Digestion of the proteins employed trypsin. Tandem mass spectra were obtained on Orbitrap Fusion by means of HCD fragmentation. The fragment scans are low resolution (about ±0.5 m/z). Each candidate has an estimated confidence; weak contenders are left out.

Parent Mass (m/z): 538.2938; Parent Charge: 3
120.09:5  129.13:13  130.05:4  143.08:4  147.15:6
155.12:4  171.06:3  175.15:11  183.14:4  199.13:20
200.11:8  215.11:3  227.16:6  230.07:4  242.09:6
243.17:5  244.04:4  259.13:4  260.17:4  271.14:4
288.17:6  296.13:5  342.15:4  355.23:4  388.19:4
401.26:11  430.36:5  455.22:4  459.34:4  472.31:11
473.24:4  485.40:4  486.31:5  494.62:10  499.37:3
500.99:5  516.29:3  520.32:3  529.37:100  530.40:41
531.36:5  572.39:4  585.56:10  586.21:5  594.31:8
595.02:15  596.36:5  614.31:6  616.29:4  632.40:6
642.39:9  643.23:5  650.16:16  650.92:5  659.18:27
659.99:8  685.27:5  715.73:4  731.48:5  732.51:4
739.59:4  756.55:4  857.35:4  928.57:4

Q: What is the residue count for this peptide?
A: It has 16 residues.

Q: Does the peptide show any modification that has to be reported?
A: Nope.

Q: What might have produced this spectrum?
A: {"LLDSGQAGDNIGALIR": "99%"}

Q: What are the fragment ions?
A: 529.37 [y5]; 530.40 [y5 iso1]; 199.13 [a2]; 472.31 [y4]; 401.26 [y3]; 175.15 [y1]; 642.39 [y6]; 227.16 [b2]; 288.17 [y2]; 614.31 [b6]; 643.23 [y6 iso1]; 928.57 [y9]; 342.15 [b3]; 271.14 [y2-NH3]; 756.55 [y7]; 473.24 [y4 iso1]; 857.35 [b9]

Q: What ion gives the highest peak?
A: The ion observed at m/z 529.37 is y5. It represents the last 5 residues (GALIR), charge 1+.

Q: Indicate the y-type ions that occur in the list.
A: y1, y2, y3, y4, y5, y6, y7 and y9.

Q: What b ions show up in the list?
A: b2, b3, b6 and b9.